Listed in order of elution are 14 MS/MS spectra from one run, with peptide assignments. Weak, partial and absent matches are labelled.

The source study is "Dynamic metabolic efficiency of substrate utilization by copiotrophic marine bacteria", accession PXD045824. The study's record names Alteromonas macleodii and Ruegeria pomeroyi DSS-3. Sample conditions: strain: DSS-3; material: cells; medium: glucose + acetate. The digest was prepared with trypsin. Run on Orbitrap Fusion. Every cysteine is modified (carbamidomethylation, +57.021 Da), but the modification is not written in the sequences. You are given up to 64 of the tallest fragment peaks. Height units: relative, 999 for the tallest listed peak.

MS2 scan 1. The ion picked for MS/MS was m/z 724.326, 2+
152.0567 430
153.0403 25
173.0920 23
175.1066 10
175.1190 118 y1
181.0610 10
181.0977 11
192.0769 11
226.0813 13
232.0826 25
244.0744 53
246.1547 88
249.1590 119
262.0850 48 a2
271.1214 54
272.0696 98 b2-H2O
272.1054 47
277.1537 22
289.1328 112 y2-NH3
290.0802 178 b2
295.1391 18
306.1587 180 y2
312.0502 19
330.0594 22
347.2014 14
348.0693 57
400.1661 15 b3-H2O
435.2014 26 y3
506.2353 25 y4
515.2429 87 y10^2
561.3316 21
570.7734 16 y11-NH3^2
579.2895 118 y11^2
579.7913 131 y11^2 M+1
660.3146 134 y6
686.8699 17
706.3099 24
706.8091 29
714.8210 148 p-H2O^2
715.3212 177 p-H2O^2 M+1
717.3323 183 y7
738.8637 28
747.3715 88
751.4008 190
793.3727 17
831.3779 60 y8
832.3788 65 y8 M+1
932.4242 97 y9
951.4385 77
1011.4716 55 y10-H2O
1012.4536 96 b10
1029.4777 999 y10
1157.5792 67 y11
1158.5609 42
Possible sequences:
* ECKPTNGPGAEMR with an M+1 precursor (99%)
Backbone bonds with an ion: 10 of 12; Species: Ruegeria pomeroyi; Residues whose order the peaks leave open: E1-C2, P8-G9

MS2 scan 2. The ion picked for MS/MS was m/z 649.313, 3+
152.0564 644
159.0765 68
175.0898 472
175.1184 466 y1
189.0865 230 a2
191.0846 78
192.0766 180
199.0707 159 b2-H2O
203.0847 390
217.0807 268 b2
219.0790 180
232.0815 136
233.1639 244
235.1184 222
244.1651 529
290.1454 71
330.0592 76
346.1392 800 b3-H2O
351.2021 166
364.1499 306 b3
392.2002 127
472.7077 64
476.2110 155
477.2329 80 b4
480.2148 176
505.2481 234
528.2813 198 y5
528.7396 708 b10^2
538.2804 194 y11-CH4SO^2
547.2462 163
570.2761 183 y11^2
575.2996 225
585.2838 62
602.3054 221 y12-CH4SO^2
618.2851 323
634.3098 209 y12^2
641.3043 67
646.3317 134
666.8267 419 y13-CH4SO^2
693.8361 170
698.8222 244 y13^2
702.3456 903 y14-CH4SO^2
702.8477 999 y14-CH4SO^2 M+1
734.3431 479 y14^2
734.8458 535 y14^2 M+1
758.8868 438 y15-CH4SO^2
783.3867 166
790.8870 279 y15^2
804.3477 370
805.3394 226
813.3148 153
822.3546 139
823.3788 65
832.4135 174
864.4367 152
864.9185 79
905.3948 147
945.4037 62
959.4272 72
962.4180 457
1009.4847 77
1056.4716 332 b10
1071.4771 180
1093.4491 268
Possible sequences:
* DTFIAEQGHGM[+15.9949]GRPGQAR with an M+2 precursor (95%)
Backbone bonds with an ion: 9 of 17; Species: Ruegeria pomeroyi; Residues whose order the peaks leave open: D1-T2, G8-G10, M11-R13, P14-A17

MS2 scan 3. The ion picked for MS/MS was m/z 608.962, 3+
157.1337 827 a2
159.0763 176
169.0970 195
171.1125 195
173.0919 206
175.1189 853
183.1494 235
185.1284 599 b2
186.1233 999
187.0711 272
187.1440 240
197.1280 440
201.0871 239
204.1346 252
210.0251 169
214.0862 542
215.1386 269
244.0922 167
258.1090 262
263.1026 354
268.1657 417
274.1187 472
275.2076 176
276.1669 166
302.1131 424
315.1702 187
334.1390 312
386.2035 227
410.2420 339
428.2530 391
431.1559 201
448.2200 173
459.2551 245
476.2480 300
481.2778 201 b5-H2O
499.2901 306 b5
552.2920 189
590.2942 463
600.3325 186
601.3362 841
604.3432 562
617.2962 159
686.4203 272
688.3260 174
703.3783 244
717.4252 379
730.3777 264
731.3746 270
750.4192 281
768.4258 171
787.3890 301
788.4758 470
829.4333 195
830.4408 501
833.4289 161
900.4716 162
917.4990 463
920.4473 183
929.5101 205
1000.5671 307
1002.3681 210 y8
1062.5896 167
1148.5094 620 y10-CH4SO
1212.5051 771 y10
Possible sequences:
* IAEGKLPICAEM[+15.9949]CSTK with an M+1 precursor (40%)

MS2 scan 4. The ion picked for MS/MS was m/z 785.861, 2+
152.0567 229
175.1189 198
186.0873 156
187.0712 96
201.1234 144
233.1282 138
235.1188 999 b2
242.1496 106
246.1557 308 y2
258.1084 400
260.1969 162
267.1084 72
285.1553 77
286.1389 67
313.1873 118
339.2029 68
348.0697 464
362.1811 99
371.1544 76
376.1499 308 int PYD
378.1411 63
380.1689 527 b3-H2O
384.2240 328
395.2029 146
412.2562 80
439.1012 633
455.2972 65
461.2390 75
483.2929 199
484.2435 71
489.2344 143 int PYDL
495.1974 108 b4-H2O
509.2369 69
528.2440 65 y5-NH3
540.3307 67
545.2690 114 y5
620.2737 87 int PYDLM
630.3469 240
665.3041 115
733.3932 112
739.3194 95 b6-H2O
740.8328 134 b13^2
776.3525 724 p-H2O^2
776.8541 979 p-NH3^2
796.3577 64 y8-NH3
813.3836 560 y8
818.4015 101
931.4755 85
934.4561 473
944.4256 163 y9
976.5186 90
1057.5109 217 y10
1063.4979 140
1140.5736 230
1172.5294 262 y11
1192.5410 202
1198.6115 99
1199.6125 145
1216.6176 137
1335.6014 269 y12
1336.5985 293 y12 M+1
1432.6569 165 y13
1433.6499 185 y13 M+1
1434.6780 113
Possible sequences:
* HPYDLMPGNPSDRA with an M+1 precursor (99%)
Backbone bonds with an ion: 9 of 13; Species: Ruegeria pomeroyi; Residues whose order the peaks leave open: P7-N9, P10-D12

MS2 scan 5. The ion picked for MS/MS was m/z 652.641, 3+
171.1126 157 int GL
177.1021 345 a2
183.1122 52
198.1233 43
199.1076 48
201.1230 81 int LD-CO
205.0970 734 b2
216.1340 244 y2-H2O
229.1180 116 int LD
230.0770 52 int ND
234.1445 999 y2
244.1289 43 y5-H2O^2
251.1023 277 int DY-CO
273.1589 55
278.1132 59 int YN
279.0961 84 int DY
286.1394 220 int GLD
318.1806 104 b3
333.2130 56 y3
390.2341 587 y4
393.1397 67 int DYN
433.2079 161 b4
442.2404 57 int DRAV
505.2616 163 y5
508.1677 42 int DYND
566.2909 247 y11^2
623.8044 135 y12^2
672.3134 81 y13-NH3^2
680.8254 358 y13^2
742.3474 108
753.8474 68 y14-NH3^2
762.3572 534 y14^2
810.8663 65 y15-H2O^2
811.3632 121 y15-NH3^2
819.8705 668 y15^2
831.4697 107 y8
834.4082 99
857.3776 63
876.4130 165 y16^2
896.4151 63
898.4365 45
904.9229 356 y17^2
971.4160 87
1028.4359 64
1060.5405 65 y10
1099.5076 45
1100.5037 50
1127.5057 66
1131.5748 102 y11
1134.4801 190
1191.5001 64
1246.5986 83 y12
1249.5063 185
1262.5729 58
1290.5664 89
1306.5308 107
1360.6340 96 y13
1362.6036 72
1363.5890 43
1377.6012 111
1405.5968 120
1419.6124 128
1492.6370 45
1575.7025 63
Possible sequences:
* FGLDYNDANDRAVN[+0.9840]GVSK (99%)
Backbone bonds with an ion: 13 of 17; Species: Ruegeria pomeroyi; Residues whose order the peaks leave open: N9-D10, R11-V13, S17-K18

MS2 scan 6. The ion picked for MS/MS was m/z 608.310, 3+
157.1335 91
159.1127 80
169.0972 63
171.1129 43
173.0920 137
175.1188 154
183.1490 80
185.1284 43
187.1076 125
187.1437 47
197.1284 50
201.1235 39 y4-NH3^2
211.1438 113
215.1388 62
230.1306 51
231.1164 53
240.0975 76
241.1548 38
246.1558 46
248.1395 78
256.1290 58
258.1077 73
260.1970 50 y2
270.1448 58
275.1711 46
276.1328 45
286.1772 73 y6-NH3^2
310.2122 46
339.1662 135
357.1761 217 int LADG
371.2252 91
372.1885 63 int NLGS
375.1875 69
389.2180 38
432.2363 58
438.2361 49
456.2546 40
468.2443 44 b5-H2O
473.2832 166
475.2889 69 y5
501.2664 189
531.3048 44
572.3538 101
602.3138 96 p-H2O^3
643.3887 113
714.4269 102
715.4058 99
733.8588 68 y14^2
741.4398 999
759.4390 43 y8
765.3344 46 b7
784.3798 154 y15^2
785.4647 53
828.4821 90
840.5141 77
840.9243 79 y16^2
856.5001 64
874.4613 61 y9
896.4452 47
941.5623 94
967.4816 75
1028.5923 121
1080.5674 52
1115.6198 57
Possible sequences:
* AALTEEQLADGNLGSALK with a sodium ion in place of a proton (+21.982 Da) (unlocalised) (40%)

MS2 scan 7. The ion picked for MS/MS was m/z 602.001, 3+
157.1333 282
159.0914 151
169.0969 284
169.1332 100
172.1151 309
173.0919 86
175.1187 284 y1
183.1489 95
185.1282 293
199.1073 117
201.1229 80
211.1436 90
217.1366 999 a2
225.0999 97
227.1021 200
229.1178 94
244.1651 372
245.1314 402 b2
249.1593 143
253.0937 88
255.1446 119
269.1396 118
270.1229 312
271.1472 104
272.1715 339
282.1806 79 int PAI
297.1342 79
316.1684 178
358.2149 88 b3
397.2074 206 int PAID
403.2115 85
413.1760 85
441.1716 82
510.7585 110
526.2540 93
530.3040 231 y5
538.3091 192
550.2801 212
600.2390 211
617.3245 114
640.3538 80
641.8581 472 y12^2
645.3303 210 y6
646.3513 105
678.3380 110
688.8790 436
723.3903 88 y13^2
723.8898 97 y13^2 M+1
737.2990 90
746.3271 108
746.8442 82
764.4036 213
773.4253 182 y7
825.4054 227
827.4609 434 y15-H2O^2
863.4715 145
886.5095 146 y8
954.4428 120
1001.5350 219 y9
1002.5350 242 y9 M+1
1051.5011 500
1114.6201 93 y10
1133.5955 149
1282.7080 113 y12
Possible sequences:
* MILYPAIDLKDGQAVR with an M+1 precursor (99%)
Backbone bonds with an ion: 10 of 15; Species: Ruegeria pomeroyi; Residues whose order the peaks leave open: M1-I2, P5-A6, G12-V15

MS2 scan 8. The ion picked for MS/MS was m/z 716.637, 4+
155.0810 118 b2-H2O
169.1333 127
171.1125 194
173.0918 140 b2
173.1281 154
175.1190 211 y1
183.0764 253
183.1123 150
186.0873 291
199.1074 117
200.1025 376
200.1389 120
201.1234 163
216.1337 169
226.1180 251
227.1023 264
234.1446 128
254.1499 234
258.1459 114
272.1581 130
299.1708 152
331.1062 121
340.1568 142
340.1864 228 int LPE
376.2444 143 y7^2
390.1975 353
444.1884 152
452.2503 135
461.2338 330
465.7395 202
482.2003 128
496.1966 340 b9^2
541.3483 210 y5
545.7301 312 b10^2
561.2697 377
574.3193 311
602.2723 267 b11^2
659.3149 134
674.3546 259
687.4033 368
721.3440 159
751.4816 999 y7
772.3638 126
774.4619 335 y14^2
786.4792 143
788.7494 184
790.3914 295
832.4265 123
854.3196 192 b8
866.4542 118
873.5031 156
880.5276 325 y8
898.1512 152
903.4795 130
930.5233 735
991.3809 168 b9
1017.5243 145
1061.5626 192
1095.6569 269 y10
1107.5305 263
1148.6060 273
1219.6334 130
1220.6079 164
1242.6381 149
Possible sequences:
* ATFENPGDHVLLPEIISKEPLGPLVR, carrying a sodium ion in place of a proton (+21.982 Da) at an undetermined site (40%)

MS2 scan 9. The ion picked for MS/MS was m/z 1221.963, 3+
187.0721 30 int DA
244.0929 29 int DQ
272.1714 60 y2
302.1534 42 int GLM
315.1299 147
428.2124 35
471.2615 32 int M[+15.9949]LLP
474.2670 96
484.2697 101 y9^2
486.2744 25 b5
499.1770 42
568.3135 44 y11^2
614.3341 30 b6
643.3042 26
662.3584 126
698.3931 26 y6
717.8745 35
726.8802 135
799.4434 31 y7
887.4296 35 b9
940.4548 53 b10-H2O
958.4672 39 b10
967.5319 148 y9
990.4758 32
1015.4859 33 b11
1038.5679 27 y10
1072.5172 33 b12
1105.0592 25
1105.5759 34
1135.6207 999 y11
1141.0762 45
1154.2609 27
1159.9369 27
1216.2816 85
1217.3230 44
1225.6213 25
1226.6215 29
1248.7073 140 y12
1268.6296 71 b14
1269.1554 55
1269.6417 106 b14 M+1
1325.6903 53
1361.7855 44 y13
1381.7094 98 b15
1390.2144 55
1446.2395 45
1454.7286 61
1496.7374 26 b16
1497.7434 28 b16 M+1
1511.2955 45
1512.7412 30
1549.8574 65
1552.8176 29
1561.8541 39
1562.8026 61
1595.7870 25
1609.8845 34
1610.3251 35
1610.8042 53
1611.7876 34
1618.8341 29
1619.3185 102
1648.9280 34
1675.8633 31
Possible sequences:
* LGLMAQTGDAGGPVIDDQGTVVGM[+15.9949]LLPAPATGQQLPR with an M+3 precursor (90%)
* LGLMAQTGDAGGPVIDDQ[+0.9840]GTVVGM[+15.9949]LLPAPATGQQLPR with an M+2 precursor (5%)
Either deamidation, or the instrument picked a heavier isotope.
Backbone bonds with an ion: 17 of 36; Species: Ruegeria pomeroyi; Residues whose order the peaks leave open: L1-A5, T7-D9, P13-V14, D17-M24, P29-A30, G32-L35, P36-R37

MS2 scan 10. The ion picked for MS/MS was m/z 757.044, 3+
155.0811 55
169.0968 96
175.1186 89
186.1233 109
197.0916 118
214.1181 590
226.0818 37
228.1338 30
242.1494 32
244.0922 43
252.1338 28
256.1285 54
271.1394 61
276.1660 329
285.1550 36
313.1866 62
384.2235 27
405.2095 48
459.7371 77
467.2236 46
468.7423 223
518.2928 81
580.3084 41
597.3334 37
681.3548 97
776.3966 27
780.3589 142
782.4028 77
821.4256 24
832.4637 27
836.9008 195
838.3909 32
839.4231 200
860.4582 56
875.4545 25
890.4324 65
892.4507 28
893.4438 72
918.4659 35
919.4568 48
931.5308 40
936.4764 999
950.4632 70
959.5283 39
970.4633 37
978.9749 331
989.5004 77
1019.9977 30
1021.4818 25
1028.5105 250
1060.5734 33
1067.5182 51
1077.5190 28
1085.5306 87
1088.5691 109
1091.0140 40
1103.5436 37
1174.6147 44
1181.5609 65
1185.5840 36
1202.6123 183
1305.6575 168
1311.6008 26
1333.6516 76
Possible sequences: no peptide assigned

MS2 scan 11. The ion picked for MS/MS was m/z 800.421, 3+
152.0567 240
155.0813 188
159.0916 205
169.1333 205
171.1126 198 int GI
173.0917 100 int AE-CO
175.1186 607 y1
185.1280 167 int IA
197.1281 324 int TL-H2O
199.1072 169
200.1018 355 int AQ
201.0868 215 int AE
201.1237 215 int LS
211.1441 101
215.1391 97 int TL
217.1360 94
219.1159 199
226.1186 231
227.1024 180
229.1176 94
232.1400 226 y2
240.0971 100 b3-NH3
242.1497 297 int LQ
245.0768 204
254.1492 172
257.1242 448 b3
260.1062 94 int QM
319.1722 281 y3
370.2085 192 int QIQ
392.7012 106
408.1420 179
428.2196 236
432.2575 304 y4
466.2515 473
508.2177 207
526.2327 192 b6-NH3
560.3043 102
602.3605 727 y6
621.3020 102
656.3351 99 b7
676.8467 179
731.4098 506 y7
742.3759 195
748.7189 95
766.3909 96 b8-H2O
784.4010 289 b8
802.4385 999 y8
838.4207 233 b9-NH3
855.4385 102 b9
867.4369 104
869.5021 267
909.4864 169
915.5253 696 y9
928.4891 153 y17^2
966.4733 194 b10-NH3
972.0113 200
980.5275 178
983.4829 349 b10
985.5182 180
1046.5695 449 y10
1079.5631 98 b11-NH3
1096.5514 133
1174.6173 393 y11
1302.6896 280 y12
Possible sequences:
* QGAQGTLQAQIQQMIAEGILSGR with an M+1 precursor (99%)
Backbone bonds with an ion: 17 of 22; Species: Ruegeria pomeroyi; Residues whose order the peaks leave open: Q1-A3, Q4-T6, G18-I19

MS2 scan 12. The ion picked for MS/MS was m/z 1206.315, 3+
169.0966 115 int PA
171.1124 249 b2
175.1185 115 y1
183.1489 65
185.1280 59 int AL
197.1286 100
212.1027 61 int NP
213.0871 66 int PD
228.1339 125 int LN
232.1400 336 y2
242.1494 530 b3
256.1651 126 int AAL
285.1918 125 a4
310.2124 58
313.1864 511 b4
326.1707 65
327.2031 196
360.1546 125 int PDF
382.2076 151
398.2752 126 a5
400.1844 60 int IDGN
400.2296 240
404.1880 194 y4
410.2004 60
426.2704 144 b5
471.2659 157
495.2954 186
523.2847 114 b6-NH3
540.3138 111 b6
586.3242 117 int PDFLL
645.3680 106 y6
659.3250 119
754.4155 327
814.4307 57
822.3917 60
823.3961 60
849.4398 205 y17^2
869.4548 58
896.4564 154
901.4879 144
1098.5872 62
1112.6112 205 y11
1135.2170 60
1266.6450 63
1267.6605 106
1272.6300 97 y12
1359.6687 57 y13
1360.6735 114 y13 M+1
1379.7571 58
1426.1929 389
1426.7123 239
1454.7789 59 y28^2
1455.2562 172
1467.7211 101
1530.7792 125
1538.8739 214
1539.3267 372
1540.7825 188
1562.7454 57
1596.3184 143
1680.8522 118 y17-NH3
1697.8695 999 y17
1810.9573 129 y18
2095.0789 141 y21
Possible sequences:
* AVAALNPAPDFLLIDGNLIPAGLSCPAEAVIKGDGR with an M+1 precursor (65%)
* AVAALNPAPDFLLIDGN[+0.9840]LIPAGLSCPAEAVIKGDGR (25%)
Either deamidation, or the instrument picked a heavier isotope.
Species: Ruegeria pomeroyi

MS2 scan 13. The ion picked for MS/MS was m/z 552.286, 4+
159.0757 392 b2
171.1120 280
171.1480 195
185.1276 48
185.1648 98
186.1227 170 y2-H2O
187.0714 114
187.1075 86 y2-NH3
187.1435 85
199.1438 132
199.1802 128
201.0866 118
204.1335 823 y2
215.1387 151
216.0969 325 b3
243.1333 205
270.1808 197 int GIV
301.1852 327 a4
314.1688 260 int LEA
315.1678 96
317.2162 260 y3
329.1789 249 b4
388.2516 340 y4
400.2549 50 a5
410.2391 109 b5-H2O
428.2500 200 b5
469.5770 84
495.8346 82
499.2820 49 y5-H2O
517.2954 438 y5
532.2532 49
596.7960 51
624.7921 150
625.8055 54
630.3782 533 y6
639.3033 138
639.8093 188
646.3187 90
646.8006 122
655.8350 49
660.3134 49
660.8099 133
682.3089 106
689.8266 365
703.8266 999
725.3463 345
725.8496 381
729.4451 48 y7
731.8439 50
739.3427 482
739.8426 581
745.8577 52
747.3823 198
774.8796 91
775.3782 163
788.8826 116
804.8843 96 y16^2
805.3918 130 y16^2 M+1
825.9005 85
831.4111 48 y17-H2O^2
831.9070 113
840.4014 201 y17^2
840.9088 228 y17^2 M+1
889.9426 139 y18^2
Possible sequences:
* SAGIVVADSPATLGEAVLEAIGK, carrying a calcium ion in place of two protons (+37.947 Da) at an undetermined site (90%)
Species: Ruegeria pomeroyi

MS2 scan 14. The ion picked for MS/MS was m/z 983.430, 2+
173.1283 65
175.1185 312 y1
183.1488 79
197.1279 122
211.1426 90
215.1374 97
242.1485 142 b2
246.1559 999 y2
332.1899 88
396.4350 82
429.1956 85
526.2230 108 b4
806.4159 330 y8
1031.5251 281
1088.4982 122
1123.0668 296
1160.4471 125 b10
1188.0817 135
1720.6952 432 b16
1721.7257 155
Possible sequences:
* LQFDMSAETDAGVAFDAR + a sodium ion in place of a proton (+21.982 Da) (site open) (40%)